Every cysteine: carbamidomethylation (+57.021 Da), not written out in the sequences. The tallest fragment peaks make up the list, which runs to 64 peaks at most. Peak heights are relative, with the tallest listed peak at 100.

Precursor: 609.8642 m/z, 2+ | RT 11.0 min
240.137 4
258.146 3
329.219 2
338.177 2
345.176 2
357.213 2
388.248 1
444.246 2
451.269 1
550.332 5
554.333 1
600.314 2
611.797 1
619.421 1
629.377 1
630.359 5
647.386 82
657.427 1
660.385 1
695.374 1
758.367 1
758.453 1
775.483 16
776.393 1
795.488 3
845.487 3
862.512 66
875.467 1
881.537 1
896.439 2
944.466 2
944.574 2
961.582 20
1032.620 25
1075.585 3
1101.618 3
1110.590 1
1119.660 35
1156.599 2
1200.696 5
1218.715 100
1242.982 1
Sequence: VSAVSKPVLYR (confidence 99%)
PTMs: none; Molecular formula: C56H95N15O15; Calculated mass: 1217.7132 Da; Precursor mass error: +0.5 ppm; Protein match: Rho GTPase-activating protein 35 (Arhgap35, Q91YM2); Precursor neutral mass: 1217.714 Da
Fragment matches: {"240.14": "b3-H2O", "258.15": "b3", "329.22": "a4", "338.18": "y2", "345.18": "internal SAVS", "357.21": "b4", "388.25": "y6++", "444.25": "b5", "451.27": "y3", "550.33": "y4", "554.33": "b6-H2O", "630.36": "y5-NH3", "647.39": "y5", "758.45": "y6-NH3", "775.48": "y6", "845.49": "y7-NH3", "862.51": "y7", "881.54": "b9", "944.57": "y8-NH3", "961.58": "y8", "1032.62": "y9", "1119.66": "y10", "1218.72": "precursor"}

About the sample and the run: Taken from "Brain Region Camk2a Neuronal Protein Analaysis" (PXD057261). Organism: Mus musculus. Recorded for this sample: extract: BONCAT-labelled protein enrichment (DBCO beads). Digest: trypsin. Spectra from timsTOF Pro.